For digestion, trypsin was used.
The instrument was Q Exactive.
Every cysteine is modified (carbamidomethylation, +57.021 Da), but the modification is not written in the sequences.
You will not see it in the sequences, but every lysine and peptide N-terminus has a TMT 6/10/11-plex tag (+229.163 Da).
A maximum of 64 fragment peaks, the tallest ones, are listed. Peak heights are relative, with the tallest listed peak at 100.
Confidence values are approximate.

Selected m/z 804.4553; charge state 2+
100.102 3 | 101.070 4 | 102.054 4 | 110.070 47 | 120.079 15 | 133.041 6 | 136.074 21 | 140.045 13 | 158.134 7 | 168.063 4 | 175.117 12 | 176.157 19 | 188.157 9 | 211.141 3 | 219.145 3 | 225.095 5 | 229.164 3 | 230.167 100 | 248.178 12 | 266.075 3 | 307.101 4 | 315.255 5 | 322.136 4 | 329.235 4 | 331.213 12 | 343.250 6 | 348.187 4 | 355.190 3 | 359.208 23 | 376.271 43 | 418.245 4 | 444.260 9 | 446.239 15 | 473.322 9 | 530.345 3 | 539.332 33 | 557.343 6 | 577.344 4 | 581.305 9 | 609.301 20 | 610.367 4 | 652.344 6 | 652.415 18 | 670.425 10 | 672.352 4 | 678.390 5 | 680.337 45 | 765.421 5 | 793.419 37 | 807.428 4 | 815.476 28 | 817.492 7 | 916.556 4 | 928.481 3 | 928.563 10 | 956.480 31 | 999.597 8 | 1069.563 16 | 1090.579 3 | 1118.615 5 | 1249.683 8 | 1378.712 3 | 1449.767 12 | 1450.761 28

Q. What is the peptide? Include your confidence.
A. ESYAIYIYK - 99%

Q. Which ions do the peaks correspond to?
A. 376.271 [y1], 539.332 [y2], 652.415 [y3], 815.476 [y4], 928.563 [y5], 999.597 [y6], 1249.683 [y8], 359.208 [b1], 446.239 [b2], 609.301 [b3], 680.337 [b4], 793.419 [b5], 956.480 [b6], 1069.563 [b7], 331.213 [a1], 418.245 [a2], 581.305 [a3], 652.344 [a4], 765.421 [a5], 928.481 [a6], 322.136 [internal-SYA], 348.187 [internal-YAI], 102.054 [imm. E], 136.074 [imm. Y], 230.167 [tag ion]

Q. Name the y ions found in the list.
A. y1, y2, y3, y4, y5, y6 and y8.